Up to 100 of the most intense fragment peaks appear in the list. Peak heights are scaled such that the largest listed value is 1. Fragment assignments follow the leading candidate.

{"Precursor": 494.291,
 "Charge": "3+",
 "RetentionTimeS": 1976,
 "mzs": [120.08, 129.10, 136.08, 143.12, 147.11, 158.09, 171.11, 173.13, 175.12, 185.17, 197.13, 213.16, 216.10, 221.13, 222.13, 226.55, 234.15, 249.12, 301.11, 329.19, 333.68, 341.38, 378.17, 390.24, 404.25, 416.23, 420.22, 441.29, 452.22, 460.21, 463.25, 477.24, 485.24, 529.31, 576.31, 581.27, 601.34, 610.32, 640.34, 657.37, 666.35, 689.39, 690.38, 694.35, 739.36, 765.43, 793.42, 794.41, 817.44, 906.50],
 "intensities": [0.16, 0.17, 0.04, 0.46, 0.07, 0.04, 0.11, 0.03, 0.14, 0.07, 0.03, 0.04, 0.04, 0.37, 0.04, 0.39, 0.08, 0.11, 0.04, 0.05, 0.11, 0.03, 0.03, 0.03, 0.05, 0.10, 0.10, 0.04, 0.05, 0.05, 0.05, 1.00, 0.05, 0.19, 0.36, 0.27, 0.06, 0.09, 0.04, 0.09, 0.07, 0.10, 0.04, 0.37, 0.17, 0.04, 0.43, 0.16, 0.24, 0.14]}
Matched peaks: 158.09 (y1-NH3) | 175.12 (y1) | 329.19 (y3) | 416.23 (y4) | 529.31 (y5) | 640.34 (y6-NH3) | 657.37 (y6)
Assignment: VNKVVGNIQLSPGR (strong)
Mods: none | Theoretical neutral mass: 1479.8522 Da | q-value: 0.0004 | Protein: DUF1692-domain-containing protein (FOMPIDRAFT_1025000, S8F7A8) | Order taken from the database: V1-I8, P12-G13
Another precursor seems to contribute: SQVHEIVLVGGSTR (3+), giving 216.10 (b2) | 420.22 (y4) | 452.22 (b4) | 477.24 (y5) | 576.31 (y6) | 581.27 (b5) | 694.35 (b6) | 793.42 (b7) | 906.50 (b8)

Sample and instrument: Taxonomy: Fomitopsis pinicola. Proteolytic enzyme: trypsin. Instrument of acquisition: Orbitrap Exploris 480.